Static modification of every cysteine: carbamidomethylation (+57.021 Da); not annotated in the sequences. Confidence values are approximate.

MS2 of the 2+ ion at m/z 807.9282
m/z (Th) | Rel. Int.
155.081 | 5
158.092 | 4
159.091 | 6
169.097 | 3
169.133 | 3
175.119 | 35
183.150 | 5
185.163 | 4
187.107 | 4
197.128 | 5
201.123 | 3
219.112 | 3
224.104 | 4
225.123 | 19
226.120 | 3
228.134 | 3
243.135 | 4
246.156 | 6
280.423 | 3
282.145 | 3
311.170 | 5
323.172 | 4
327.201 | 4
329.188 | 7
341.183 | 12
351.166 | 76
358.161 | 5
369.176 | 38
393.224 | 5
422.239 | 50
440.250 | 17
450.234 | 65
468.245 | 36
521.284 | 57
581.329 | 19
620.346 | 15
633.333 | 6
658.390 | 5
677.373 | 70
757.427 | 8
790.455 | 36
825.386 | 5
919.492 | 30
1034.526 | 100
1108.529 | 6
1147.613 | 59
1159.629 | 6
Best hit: [Gln->pyro-Glu]-QLGSVIDELGVGAFAR
Est. probability: 0.99
Molecular formula: C72H115N19O23
Calculated monoisotopic mass: 1613.8413 Da
Precursor mass error: +0.3 ppm
Matched intensity: 84%
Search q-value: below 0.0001
Protein match: Triosephosphate isomerase (tpiA, Q9HV51)
Position in protein: 146-161
Residues the ladder does not order: Q1-L2, G12-A13
Fragment assignments: [(158.092, "y1-17"), (169.097, "internal-SV-18"), (175.119, "y1"), (187.107, "internal-SV"), (197.128, "a2"), (219.112, "internal-AF"), (225.123, "b2"), (228.134, "internal-VGA"), (243.135, "internal-EL"), (246.156, "y2"), (282.145, "b3"), (327.201, "internal-LGVG"), (341.183, "a4"), (351.166, "b4-18"), (358.161, "internal-IDE"), (369.176, "b4"), (393.224, "y3"), (440.250, "a5"), (450.234, "b5-18"), (468.245, "b5"), (521.284, "y5"), (581.329, "b6"), (620.346, "y6"), (677.373, "y7"), (790.455, "y8"), (919.492, "y9"), (1034.526, "y10"), (1147.613, "y11")]

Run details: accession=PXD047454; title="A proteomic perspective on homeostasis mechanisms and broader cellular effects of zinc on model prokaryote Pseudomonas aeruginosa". Taxon: Pseudomonas aeruginosa PAO1. Recorded for this sample: material: cells; medium: M9 minimal medium; time: 16 h (mid-log phase). The digest was prepared with trypsin. Data acquired on Q Exactive.